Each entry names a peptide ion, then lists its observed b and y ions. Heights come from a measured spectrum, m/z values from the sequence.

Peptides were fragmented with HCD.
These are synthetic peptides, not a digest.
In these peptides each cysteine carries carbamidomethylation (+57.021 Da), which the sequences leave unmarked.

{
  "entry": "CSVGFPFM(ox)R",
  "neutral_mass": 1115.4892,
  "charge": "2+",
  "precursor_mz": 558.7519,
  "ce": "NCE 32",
  "peak_list": [[175.119, 180, "y1"], [248.070, 551, "b2"], [283.641, 101, "y4²⁺"], [322.154, 22, "y2"], [347.138, 214, "b3"], [357.176, 56, "y5²⁺"], [404.160, 135, "b4"], [435.221, 22, "y7²⁺"], [469.223, 56, "y3"], [566.276, 1000, "y4"], [713.344, 180, "y5"], [770.365, 910, "y6"], [869.434, 371, "y7"], [956.466, 135, "y8"]]
}

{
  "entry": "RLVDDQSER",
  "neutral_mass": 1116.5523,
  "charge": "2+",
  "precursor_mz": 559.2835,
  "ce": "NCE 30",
  "peak_list": [[175.119, 450, "y1"], [369.261, 70, "b3"], [391.194, 40, "y3"], [484.288, 790, "b4"], [519.252, 1000, "y4"], [599.315, 980, "b5"], [634.279, 700, "y5"], [727.373, 140, "b6"], [749.306, 100, "y6"], [814.405, 120, "b7"], [848.374, 90, "y7"], [943.448, 390, "b8"], [961.458, 290, "y8"]]
}

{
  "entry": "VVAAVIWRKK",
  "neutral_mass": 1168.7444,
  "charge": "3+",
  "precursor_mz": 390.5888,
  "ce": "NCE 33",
  "peak_list": [[147.113, 110, "y1"], [199.144, 160, "b2"], [270.181, 20, "b3"], [275.208, 40, "y2"], [309.198, 20, "y4²⁺"], [341.218, 50, "b4"], [365.740, 180, "y5²⁺"], [415.274, 200, "y6²⁺"], [431.309, 110, "y3"], [450.793, 140, "y7²⁺"], [486.311, 200, "y8²⁺"], [535.845, 40, "y9²⁺"], [617.388, 850, "y4"], [730.472, 1000, "y5"], [829.541, 390, "y6"], [900.578, 260, "y7"], [971.615, 70, "y8"]]
}

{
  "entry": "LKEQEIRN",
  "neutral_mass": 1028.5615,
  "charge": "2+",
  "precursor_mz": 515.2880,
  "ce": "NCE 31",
  "peak_list": [[242.186, 180, "b2"], [289.162, 60, "y2"], [371.229, 80, "b3"], [402.246, 120, "y3"], [458.746, 400, "y7²⁺"], [531.289, 130, "y4"], [659.347, 270, "y5"], [788.390, 1000, "y6"], [916.485, 50, "y7"]]
}

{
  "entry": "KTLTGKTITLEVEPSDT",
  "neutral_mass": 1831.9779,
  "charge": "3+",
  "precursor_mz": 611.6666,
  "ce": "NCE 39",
  "peak_list": [[120.066, 1000, "y1"], [230.150, 120, "b2"], [235.092, 380, "y2"], [322.124, 40, "y3"], [343.234, 100, "b3"], [365.727, 10, "b7²⁺"], [419.177, 320, "y4"], [422.269, 10, "b8²⁺"], [444.282, 100, "b4"], [472.792, 60, "b9²⁺"], [501.303, 160, "b5"], [529.334, 40, "b10²⁺"], [593.856, 110, "b11²⁺"], [629.398, 190, "b6"], [643.390, 50, "b12²⁺"], [730.446, 80, "b7"], [843.530, 90, "b8"], [944.578, 70, "b9"], [1057.662, 70, "b10"], [1186.704, 90, "b11"], [1285.773, 30, "b12"], [1414.815, 20, "b13"]]
}

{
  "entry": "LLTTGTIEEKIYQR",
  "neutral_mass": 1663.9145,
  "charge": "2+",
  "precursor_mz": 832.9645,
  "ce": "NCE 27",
  "peak_list": [[175.119, 80, "y1"], [227.175, 170, "b2"], [303.178, 40, "y2"], [328.223, 80, "b3"], [466.241, 190, "y3"], [486.292, 10, "b5"], [579.325, 140, "y4"], [587.340, 20, "b6"], [618.833, 140, "y10²⁺"], [669.357, 340, "y11²⁺"], [700.424, 20, "b7"], [707.420, 130, "y5"], [719.880, 1000, "y12²⁺"], [776.422, 220, "y13²⁺"], [829.467, 50, "b8"], [836.462, 180, "y6"], [958.509, 20, "b9"], [965.505, 380, "y7"], [1078.589, 180, "y8"], [1086.604, 30, "b10"], [1179.637, 140, "y9"], [1199.688, 60, "b11"], [1236.658, 240, "y10"], [1337.706, 140, "y11"], [1438.754, 150, "y12"]]
}

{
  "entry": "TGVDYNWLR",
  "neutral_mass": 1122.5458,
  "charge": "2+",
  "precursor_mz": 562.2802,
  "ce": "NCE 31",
  "peak_list": [[159.076, 210, "b2"], [175.119, 90, "y1"], [258.145, 70, "b3"], [288.203, 60, "y2"], [373.172, 80, "b4"], [474.282, 90, "y3"], [588.325, 200, "y4"], [751.389, 390, "y5"], [866.416, 1000, "y6"], [965.484, 170, "y7"], [1022.505, 150, "y8"]]
}

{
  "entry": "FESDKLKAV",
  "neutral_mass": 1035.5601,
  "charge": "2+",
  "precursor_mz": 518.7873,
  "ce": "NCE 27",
  "peak_list": [[118.086, 80, "y1"], [189.123, 320, "y2"], [277.118, 680, "b2"], [317.218, 110, "y3"], [364.150, 50, "b3"], [380.732, 240, "y7²⁺"], [424.729, 110, "b7²⁺"], [430.302, 60, "y4"], [445.253, 180, "y8²⁺"], [460.248, 450, "b8²⁺"], [479.177, 50, "b4"], [558.397, 100, "y5"], [607.272, 70, "b5"], [673.424, 70, "y6"], [720.356, 210, "b6"], [760.456, 1000, "y7"], [848.451, 200, "b7"], [889.499, 200, "y8"], [919.488, 60, "b8"]]
}

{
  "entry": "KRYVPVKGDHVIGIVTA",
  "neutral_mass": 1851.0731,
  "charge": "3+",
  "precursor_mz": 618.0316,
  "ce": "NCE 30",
  "peak_list": [[191.103, 720, "y2"], [285.203, 10, "b2"], [290.171, 50, "y3"], [322.698, 10, "b5²⁺"], [372.232, 10, "b6²⁺"], [547.335, 90, "b4"], [590.833, 290, "b10²⁺"], [640.367, 320, "b11²⁺"], [696.909, 210, "b12²⁺"], [725.420, 590, "b13²⁺"], [743.456, 50, "b6"], [781.962, 1000, "b14²⁺"], [809.488, 10, "y8"], [831.496, 660, "b15²⁺"], [871.551, 20, "b7"], [882.020, 40, "b16²⁺"], [1043.600, 10, "b9"]]
}

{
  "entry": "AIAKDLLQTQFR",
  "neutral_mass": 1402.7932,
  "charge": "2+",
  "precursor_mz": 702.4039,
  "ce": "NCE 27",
  "peak_list": [[175.119, 77, "y1"], [185.128, 231, "b2"], [256.166, 77, "b3"], [450.246, 77, "y3"], [499.287, 231, "b5"], [551.294, 231, "y4"], [574.825, 539, "y9²⁺"], [610.343, 1000, "y10²⁺"], [612.372, 154, "b6"], [666.885, 77, "y11²⁺"], [679.352, 461, "y5"], [725.456, 154, "b7"], [792.436, 461, "y6"], [905.520, 385, "y7"], [1020.547, 923, "y8"], [1148.642, 154, "y9"], [1219.679, 308, "y10"]]
}

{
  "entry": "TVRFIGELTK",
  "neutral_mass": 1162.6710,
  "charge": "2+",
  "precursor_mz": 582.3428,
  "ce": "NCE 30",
  "peak_list": [[147.113, 500, "y1"], [248.160, 500, "y2"], [361.245, 214, "y3"], [547.309, 71, "y5"], [617.377, 71, "b5"], [660.393, 71, "y6"], [674.398, 71, "b6"], [803.441, 1000, "b7"], [916.525, 643, "b8"], [1017.573, 428, "b9"]]
}

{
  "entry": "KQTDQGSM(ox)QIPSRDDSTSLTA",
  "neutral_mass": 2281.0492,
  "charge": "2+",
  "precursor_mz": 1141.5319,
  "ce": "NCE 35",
  "peak_list": [[191.103, 110, "y2"], [257.161, 160, "b2"], [358.208, 110, "b3"], [473.235, 380, "b4"], [601.294, 90, "b5"], [658.315, 50, "b6"], [745.348, 40, "b7"], [852.386, 70, "b15²⁺"], [892.383, 40, "b8"], [905.418, 90, "y17²⁺"], [965.453, 30, "y9"], [1020.441, 70, "b9"], [1046.484, 80, "b19²⁺"], [1052.485, 100, "y10"], [1097.008, 50, "b20²⁺"], [1133.526, 150, "b10"], [1149.538, 1000, "y11"], [1262.622, 120, "y12"], [1390.681, 40, "y13"], [1473.711, 30, "b13"]]
}

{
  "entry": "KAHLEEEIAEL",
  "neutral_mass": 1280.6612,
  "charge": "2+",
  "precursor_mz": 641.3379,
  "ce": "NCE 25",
  "peak_list": [[132.102, 100, "y1"], [200.139, 30, "b2"], [261.145, 160, "y2"], [332.182, 120, "y3"], [337.198, 30, "b3"], [419.209, 100, "b7²⁺"], [445.266, 20, "y4"], [450.282, 50, "b4"], [475.751, 330, "b8²⁺"], [511.269, 630, "b9²⁺"], [575.791, 1000, "b10²⁺"], [579.325, 40, "b5"], [708.367, 50, "b6"], [837.410, 210, "b7"], [950.494, 430, "b8"], [1021.531, 580, "b9"], [1082.536, 10, "y9"], [1150.574, 160, "b10"]]
}

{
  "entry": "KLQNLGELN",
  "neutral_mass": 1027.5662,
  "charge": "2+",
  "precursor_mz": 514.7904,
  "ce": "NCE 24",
  "peak_list": [[133.061, 1000, "y1"], [242.186, 30, "b2"], [246.145, 390, "y2"], [327.700, 20, "b6²⁺"], [370.245, 130, "b3"], [375.187, 20, "y3"], [392.222, 80, "b7²⁺"], [432.209, 100, "y4"], [448.764, 40, "b8²⁺"], [484.288, 40, "b4"], [545.293, 40, "y5"], [597.372, 200, "b5"], [654.393, 60, "b6"], [659.336, 60, "y6"], [783.436, 730, "b7"], [787.394, 20, "y7"], [896.520, 850, "b8"]]
}